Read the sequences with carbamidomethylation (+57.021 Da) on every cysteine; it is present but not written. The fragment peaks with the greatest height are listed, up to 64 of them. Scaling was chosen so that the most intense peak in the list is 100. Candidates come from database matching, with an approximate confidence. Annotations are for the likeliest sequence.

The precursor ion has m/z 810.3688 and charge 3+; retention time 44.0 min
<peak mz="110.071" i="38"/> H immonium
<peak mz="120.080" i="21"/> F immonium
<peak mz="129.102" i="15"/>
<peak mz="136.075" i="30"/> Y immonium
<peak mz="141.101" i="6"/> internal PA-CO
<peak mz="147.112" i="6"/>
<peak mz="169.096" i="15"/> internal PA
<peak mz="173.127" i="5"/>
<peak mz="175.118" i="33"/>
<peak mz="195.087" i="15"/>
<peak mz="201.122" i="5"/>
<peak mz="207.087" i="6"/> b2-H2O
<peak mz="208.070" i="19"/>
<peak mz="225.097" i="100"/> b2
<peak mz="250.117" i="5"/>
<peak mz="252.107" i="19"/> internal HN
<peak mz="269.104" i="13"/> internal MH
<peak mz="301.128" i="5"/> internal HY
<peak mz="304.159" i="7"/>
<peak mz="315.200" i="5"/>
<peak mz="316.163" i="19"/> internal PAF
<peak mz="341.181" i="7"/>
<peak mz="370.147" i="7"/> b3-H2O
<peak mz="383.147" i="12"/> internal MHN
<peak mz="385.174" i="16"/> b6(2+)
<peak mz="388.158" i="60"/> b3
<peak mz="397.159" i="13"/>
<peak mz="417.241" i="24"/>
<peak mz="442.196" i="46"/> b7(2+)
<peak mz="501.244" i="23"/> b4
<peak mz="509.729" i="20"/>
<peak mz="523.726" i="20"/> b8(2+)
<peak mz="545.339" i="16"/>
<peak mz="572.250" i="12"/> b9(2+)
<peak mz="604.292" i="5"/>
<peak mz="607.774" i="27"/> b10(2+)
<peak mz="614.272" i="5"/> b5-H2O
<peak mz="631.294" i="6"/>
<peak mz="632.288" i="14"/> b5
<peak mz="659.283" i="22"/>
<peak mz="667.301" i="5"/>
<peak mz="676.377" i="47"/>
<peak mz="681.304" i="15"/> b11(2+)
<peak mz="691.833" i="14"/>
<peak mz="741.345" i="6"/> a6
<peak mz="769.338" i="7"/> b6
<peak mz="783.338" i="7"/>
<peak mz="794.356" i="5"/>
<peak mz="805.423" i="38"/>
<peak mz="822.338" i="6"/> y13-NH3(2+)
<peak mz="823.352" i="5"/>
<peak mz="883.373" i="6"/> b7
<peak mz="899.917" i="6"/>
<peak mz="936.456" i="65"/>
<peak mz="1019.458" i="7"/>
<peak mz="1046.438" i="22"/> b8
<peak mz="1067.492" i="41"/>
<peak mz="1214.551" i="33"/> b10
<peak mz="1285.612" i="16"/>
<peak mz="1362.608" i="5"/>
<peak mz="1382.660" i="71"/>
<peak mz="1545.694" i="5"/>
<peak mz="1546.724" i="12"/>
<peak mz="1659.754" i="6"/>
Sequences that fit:
- SHYLMHNYPAFM[Oxidation]MEMKHVF - 35%
- SHYLMHNYPAFMM[Oxidation]EMKHVF - 30%
- SHYLMHNYPAFMMEM[Oxidation]KHVF - 20%
Neutral mass: 2428.085 Da

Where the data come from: The sample comes from Homo sapiens. How were the ions fragmented? By HCD.